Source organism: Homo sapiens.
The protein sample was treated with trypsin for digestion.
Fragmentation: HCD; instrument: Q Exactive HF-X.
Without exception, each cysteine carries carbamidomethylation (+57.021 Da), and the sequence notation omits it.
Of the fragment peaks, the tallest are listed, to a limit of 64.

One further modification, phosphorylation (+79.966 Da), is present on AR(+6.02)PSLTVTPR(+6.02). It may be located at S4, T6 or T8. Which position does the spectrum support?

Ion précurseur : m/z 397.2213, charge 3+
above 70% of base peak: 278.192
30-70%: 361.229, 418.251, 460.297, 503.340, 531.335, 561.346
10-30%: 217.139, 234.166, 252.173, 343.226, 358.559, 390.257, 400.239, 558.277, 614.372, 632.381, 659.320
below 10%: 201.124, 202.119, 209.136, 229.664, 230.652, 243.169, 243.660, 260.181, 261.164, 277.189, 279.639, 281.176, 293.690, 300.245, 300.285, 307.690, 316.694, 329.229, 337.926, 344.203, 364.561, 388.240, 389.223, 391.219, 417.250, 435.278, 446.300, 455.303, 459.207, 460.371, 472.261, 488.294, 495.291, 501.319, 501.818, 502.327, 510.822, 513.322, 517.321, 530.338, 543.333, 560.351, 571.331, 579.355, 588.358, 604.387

Placement on T8 fits y3 at 459.207, y4 at 558.277 and b6 at 632.381; placement on T6 does not. Placement on T8 fits b4 at 418.251, b5 at 531.335 and b6 at 632.381; placement on S4 does not. The modification sits at T8, so the peptide is AR(+6.02)PSLTVT(+79.97)PR(+6.02).

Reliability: firm
Fragment ions:
SL internal: 201.12
b2-17: 217.14
y4-98(2+): 230.65
b2: 234.17
y2-18: 260.18
y2-17: 261.16
y2: 278.19
y4(2+): 279.64
y5-98(2+): 281.18
b6-18(2+): 307.69
b6(2+): 316.69
y3-98: 361.23
precursor-98(3+): 364.56
a4: 390.26
precursor-18(3+): 391.22
b4-18: 400.24
b4: 418.25
y3: 459.21
y4-98: 460.30
a5: 503.34
y9-98(2+): 510.82
b5-18: 513.32
b5: 531.34
y4: 558.28
y5-98: 561.35
a6: 604.39
b6-18: 614.37
b6: 632.38
y5: 659.32